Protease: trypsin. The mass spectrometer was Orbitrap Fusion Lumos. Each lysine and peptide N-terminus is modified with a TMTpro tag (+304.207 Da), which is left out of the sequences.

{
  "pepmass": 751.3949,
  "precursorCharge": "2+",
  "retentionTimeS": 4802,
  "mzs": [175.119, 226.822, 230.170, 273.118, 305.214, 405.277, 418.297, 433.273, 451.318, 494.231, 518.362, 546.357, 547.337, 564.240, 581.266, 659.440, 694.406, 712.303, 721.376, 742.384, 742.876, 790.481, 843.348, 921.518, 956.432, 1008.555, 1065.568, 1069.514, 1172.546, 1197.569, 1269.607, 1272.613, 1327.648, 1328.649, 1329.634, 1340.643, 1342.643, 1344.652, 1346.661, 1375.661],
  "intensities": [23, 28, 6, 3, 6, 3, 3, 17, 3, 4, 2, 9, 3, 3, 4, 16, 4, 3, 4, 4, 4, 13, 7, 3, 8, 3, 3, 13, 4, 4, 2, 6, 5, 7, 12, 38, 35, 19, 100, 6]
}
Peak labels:
- y1, 175.119
- y2-17, 273.118
- tag ion, 305.214
- a1, 405.277
- b1, 433.273
- y4, 494.231
- a2, 518.362
- b2, 546.357
- y5-17, 564.240
- y5, 581.266
- b3, 659.440
- y6, 712.303
- parent-18^2, 742.384
- parent-17^2, 742.876
- b4, 790.481
- y7, 843.348
- b5, 921.518
- y8, 956.432
- b6, 1008.555
- b7, 1065.568
- y9, 1069.514
Candidate: QLLMMSGFDR - very high
Formula: C59[13C]7H109N15[15N]2O18S2
Theoretical neutral mass: 1500.7753 Da
Precursor mass error: -0.1 ppm
Bond coverage: 8 of 9
Neutral mass: 1500.775 Da